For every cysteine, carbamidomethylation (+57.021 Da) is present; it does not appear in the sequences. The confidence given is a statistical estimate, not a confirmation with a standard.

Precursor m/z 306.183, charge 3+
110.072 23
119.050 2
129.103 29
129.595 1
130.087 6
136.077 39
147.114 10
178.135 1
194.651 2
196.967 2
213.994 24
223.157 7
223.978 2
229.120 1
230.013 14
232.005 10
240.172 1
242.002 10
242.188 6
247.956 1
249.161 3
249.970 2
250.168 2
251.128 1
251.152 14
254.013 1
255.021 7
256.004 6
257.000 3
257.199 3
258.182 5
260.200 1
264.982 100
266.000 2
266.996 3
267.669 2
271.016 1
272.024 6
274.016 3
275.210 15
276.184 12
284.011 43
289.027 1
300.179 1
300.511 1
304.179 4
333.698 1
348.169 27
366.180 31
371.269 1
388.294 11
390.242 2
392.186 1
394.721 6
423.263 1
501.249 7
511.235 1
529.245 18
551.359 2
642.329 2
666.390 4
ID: HLDYLKK
Confidence: confident, 99%
Modified residues: none | Explained intensity: 52% | Bonds covered: 6 of 6 | Protein match: DEP domain-containing protein 1A (DEPDC1, Q5TB30) | Protein positions: 696-702 | Species: Homo sapiens | Order taken from the database: none
Peaks accounted for:
m/z 110.072: immonium H
m/z 129.103: y(1)-H2O
m/z 129.595: y(2)-NH3²⁺
m/z 130.087: y(1)-NH3
m/z 136.077: immonium Y
m/z 147.114: y(1)
m/z 194.651: y(3)²⁺
m/z 223.157: a(2)
m/z 229.120: int LD
m/z 242.188: int LK
m/z 251.152: b(2)
m/z 257.199: y(2)-H2O
m/z 258.182: y(2)-NH3
m/z 267.669: y(4)-NH3²⁺
m/z 275.210: y(2)
m/z 276.184: y(4)²⁺
m/z 300.179: p-H2O³⁺
m/z 300.511: p-H2O³⁺+i
m/z 333.698: y(5)²⁺
m/z 348.169: b(3)-H2O
m/z 366.180: b(3)
m/z 371.269: y(3)-NH3
m/z 388.294: y(3)
m/z 390.242: y(6)²⁺
m/z 392.186: int LDY
m/z 501.249: a(4)
m/z 511.235: b(4)-H2O
m/z 529.245: b(4)
m/z 551.359: y(4)
m/z 642.329: b(5)
m/z 666.390: y(5)

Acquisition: The material is from Homo sapiens. The digestion used trypsin. Ions fragmented via HCD.